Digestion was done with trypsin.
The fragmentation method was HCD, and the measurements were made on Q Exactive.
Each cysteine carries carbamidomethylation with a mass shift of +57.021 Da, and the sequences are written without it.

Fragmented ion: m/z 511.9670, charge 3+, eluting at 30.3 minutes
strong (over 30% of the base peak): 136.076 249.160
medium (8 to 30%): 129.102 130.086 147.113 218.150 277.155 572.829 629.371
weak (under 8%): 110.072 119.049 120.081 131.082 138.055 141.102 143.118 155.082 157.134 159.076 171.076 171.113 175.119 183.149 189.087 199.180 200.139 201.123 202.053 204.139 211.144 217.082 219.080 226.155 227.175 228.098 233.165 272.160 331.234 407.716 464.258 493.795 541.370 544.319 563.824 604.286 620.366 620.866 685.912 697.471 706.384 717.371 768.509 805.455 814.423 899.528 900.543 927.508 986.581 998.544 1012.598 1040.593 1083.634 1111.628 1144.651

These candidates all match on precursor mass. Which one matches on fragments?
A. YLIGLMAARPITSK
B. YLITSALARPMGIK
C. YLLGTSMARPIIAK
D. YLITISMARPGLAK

Answer: C
Totals of matched b and y ions: 7 for A, 6 for B, 14 for C and 8 for D.

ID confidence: near certain, 99%
Matched peaks:
147.113 y1
218.150 y2
331.234 y3
541.370 y5
697.471 y6
768.509 y7
986.581 y9
493.795 y9(2+)
544.319 y10(2+)
1144.651 y11
572.829 y11(2+)
629.371 y12(2+)
685.912 y13(2+)
277.155 b2
129.102 y1-H2O
130.086 y1-NH3
200.139 y2-H2O
201.123 y2-NH3
563.824 y11-H2O(2+)
620.366 y12-H2O(2+)
249.160 a2
131.082 int. GT-CO
143.118 int. LG-CO
159.076 int. GT
171.076 int. TS-H2O
171.113 int. LG
183.149 int. PI-CO
189.087 int. TS
199.180 int. LL-CO
211.144 int. PI
219.080 int. SM
227.175 int. LL
272.160 int. LGT
136.076 Imm-Y
620.866 y12-H2O(2+) iso1